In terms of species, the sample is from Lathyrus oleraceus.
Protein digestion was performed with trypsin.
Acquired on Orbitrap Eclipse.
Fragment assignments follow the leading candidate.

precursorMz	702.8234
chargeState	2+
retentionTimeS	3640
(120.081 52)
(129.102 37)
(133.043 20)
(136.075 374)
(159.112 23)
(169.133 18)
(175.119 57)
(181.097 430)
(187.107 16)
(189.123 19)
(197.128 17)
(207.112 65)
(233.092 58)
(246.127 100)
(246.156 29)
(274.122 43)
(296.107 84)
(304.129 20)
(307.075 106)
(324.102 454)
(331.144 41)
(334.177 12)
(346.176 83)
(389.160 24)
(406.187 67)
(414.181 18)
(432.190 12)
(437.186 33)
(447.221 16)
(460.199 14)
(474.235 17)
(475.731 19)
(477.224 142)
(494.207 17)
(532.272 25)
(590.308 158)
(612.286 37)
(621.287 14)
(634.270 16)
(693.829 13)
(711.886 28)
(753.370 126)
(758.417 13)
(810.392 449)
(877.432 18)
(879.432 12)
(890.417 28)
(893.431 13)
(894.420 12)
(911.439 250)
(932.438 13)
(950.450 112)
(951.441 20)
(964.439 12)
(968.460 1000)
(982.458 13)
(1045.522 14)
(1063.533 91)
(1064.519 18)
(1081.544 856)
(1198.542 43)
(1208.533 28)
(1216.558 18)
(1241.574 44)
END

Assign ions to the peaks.
133.043 [immonium C(cam)] | 136.075 [immonium Y] | 175.119 [y1] | 246.127 [internal C[Carbamidomethyl]L-CO] | 246.156 [y2] | 274.122 [internal C[Carbamidomethyl]L] | 296.107 [a2] | 324.102 [b2] | 331.144 [internal C[Carbamidomethyl]LG] | 334.177 [internal GYL] | 389.160 [y3-NH3] | 406.187 [y3] | 432.190 [internal C[Carbamidomethyl]LGT] | 437.186 [b3] | 447.221 [y8-H2O²⁺] | 460.199 [y4-NH3] | 475.731 [y9-H2O²⁺] | 477.224 [y4] | 494.207 [b4] | 532.272 [y10-H2O²⁺] | 590.308 [y5] | 612.286 [y11-H2O²⁺] | 621.287 [y11²⁺] | 634.270 [b6-H2O] | 753.370 [y6] | 810.392 [y7] | 893.431 [y8-H2O] | 894.420 [y8-NH3] | 911.439 [y8] | 950.450 [y9-H2O] | 951.441 [y9-NH3] | 968.460 [y9] | 1063.533 [y10-H2O] | 1064.519 [y10-NH3] | 1081.544 [y10] | 1241.574 [y11]

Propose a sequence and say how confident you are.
{"YC[Carbamidomethyl]LGTGYLAC[Carbamidomethyl]AR": "very strong, 99%"}

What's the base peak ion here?
The ion at m/z 968.460 is y9, corresponding to the last 9 residues (GTGYLACAR), charge 1+.

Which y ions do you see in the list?
y1, y2, y3, y4, y5, y6, y7, y8, y9, y10 and y11.

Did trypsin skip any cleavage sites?
It has none.